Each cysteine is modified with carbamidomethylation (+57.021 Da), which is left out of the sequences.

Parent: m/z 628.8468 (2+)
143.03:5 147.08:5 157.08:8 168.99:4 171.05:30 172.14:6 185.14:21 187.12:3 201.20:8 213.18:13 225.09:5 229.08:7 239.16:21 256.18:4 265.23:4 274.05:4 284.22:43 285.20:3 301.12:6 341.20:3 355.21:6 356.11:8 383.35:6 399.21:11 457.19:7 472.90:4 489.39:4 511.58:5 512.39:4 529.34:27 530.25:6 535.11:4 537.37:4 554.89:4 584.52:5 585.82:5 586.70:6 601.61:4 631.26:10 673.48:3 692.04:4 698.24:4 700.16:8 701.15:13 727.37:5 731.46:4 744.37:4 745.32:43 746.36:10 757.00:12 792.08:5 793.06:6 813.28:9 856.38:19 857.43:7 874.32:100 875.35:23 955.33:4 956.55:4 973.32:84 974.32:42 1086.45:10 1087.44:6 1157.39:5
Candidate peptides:
- VAIVEDTPGVTR: firm
Modified residues: none
Monoisotopic mass: 1255.6772 Da
Share of listed intensity explained: 62%
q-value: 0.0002
Neutral mass: 1255.679 Da
Peak identities:
874.32,y8
973.32,y9
745.32,y7
284.22,b3
974.32,y9 13C
171.05,b2
529.34,y5
875.35,y8 13C
856.38,y8-18
1086.45,y10
746.36,y7 13C
157.08,y1-18
355.21,a4
530.25,y5 13C
1087.44,y10 13C
383.35,b4
727.37,y7-18
143.03,a2
256.18,a3

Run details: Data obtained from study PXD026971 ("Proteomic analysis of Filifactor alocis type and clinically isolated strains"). The analysed material came from Filifactor alocis. Conditions of this sample: material: cells; medium: fastidious anaerobe agar; time: 3 days; extract: tryptic digest (PreOmics iST). Digestion of the proteins employed trypsin. Recorded with HCD fragmentation (instrument: Orbitrap Fusion). Fragments were measured at unit resolution, so match them within 0.5 m/z.